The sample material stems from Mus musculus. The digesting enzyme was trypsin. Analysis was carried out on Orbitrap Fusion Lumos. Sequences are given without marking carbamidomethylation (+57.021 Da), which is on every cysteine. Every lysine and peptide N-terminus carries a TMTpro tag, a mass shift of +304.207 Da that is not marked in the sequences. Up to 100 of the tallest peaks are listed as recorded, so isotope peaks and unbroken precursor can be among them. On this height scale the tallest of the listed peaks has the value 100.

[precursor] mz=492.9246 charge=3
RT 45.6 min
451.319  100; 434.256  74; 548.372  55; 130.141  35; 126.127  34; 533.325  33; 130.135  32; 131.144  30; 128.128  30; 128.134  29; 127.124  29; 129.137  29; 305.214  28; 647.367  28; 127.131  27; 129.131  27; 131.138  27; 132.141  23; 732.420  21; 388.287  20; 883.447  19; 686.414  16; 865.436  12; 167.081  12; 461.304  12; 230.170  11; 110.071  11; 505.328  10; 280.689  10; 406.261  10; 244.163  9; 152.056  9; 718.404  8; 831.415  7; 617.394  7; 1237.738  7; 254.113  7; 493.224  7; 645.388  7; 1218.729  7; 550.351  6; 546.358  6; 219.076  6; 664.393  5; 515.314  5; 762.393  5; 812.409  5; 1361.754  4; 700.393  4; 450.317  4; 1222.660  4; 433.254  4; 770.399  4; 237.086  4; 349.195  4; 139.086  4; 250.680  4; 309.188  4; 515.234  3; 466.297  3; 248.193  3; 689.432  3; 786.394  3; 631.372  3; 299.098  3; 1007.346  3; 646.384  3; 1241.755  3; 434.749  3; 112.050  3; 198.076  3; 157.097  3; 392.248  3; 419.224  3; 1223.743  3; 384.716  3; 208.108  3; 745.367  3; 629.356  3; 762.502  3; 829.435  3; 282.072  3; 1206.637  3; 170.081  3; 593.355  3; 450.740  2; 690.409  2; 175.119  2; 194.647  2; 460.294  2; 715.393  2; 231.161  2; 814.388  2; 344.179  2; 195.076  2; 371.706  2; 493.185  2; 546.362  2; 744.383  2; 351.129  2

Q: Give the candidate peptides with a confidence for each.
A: EVNDS(+79.97)PK, 99%

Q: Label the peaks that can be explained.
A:
reporter	126.127
reporter	127.124
reporter	127.131
reporter	128.128
reporter	128.134
reporter	129.131
reporter	129.137
reporter	130.135
reporter	130.141
reporter	131.138
reporter	131.144
reporter	132.141
intact tag	305.214
a1	406.261
b1	434.256
y1	451.319
a2	505.328
b2-H2O	515.314
b2	533.325
y2	548.372
y3-H3PO4	617.394
b3-H2O	629.356
b3	647.367
y4-H3PO4	732.420
b4-H2O	744.383
b4-NH3	745.367
b4	762.393
b5-H3PO4	831.415

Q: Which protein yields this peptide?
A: Zinc finger protein 532 (Znf532, Q6NXK2), residues 302 to 308; it is shared, with other genes numbering 1.